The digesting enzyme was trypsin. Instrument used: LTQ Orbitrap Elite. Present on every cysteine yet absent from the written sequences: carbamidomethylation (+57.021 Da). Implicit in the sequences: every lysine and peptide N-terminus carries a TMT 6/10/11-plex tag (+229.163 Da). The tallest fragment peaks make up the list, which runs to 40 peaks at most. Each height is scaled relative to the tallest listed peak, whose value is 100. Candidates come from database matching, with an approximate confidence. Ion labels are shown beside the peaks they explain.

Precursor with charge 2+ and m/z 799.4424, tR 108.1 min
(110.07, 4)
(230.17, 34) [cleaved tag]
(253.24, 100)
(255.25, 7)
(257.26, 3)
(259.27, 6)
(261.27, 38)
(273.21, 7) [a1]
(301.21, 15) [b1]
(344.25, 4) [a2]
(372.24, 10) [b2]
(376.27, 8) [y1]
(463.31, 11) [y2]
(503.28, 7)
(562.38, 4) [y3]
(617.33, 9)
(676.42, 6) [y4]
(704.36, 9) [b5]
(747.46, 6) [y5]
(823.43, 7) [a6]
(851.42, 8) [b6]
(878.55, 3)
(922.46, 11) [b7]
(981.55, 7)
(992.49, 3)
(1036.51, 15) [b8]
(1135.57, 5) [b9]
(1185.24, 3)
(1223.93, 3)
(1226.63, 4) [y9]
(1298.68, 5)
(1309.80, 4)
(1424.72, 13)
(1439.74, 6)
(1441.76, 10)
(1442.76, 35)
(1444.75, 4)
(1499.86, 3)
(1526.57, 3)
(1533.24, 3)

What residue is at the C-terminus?
K, lysine.

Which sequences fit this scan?
- AAM(+15.99)NAFANVSK (confidence 0.99)

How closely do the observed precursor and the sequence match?
Error in ppm: +0.2 (calculated m/z 799.4423).